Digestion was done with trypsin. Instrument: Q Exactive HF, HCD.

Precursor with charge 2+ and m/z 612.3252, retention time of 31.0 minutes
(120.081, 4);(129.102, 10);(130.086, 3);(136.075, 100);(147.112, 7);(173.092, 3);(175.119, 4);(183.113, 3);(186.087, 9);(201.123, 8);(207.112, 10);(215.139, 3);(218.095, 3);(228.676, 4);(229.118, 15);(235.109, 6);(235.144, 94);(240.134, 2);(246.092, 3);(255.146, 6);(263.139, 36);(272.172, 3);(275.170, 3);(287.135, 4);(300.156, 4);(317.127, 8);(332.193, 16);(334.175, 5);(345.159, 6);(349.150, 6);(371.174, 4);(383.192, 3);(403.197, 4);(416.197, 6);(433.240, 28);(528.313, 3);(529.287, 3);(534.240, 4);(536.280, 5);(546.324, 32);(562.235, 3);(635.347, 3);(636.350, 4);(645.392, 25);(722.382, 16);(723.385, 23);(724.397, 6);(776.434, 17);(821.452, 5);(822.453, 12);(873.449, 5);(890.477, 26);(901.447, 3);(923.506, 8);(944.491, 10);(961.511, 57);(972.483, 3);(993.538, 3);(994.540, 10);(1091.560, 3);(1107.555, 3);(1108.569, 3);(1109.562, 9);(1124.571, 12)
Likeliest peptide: VYANMVLTGQK, 99%
Calculated monoisotopic mass: 1222.6380 Da
Precursor error: -1.8 ppm
Matched intensity: 75%
Bond coverage: 10 of 10
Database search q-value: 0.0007
Order taken from the database: none
Peak annotations: 147.11 y1 | 275.17 y2 | 332.19 y3 | 433.24 y4 | 546.32 y5 | 645.39 y6 | 776.43 y7 | 890.48 y8 | 961.51 y9 | 1124.57 y10 | 263.14 b2 | 334.18 b3 | 129.10 y1-H2O | 130.09 y1-NH3 | 528.31 y5-H2O | 873.45 y8-NH3 | 944.49 y9-NH3 | 1107.56 y10-NH3 | 562.24 b5-NH3 | 235.14 a2 | 186.09 internal AN | 207.11 internal YA-CO | 215.14 internal LT | 218.10 internal NM-CO | 235.11 internal YA | 246.09 internal NM | 287.14 internal TGQ | 317.13 internal ANM | 345.16 internal NMV | 349.15 internal YAN | 416.20 internal ANMV | 136.08 Y immonium